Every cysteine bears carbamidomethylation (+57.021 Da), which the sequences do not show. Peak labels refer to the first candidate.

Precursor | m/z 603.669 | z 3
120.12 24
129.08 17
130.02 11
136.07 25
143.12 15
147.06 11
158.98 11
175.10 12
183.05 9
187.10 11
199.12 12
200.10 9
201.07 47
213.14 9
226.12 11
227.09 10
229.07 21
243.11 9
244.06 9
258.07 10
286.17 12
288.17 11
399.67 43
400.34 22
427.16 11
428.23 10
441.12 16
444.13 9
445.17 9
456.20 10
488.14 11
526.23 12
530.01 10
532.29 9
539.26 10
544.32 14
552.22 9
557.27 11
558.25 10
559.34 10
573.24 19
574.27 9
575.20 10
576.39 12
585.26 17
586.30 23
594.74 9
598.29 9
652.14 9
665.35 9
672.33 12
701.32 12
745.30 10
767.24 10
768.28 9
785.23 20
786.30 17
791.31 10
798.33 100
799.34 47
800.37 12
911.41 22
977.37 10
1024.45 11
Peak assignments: 175.10 [y1]; 201.07 [a2]; 229.07 [b2]; 399.67 [y7++]; 427.16 [b4-H2O]; 456.20 [y8++]; 526.23 [b5-H2O]; 573.24 [y5]; 574.27 [y5 isotope]; 672.33 [b6]; 701.32 [y6]; 798.33 [y7]; 799.34 [y7 isotope]; 911.41 [y8]
First choice: DIESVQIIIPQNQVGR (confident)
Modifications: none; Calculated mass: 1807.9792 Da; Share of listed intensity explained: 39%; Backbone bonds with an ion: 7 of 15; Source protein: Rab GDP dissociation inhibitor (A0A913XNJ2); Protein positions: 323-338; Order not shown by the fragments: D1-I2, E3-Q6, N12-G15

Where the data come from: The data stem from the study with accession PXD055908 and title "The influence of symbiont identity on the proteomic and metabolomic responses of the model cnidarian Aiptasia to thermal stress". The sample under study is from Exaiptasia diaphana. Sample details: material: host tissue fraction (symbionts removed). enzyme=trypsin. Peptides were fragmented with HCD and the spectra were recorded on Orbitrap Fusion Lumos. MS2 resolution: low (0.5 m/z tolerance).